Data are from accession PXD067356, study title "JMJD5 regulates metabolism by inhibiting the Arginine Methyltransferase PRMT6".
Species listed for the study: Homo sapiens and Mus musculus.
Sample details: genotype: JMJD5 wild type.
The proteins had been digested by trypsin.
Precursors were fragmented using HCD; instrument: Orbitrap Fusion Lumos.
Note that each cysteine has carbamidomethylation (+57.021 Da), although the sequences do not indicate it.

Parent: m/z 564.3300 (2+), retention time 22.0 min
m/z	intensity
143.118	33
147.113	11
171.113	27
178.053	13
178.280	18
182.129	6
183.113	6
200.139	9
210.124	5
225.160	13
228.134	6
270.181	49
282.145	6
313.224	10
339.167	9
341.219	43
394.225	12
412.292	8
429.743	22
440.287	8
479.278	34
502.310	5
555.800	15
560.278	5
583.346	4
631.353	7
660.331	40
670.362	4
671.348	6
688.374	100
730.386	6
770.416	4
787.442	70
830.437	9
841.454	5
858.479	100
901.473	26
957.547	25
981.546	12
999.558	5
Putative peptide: GLVAVGERAQK (almost certain)
Molecular formula: C48H86N16O15; Error: -0.4 ppm; Intensity explained: 75%; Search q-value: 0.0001; Residues the ladder does not order: G1-L2, R8-Q10
Annotated peaks:
143.118  a(2)
147.113  y(1)
171.113  b(2)
228.134  internal AVG
270.181  b(3)
313.224  a(4)
341.219  b(4)
394.225  y(7)^2
412.292  a(5)
429.743  y(8)^2
440.287  b(5)
479.278  y(9)^2
502.310  y(4)
631.353  y(5)
670.362  y(6)-H2O
671.348  y(6)-NH3
688.374  y(6)
770.416  y(7)-NH3
787.442  y(7)
841.454  y(8)-NH3
858.479  y(8)
957.547  y(9)
981.546  b(10)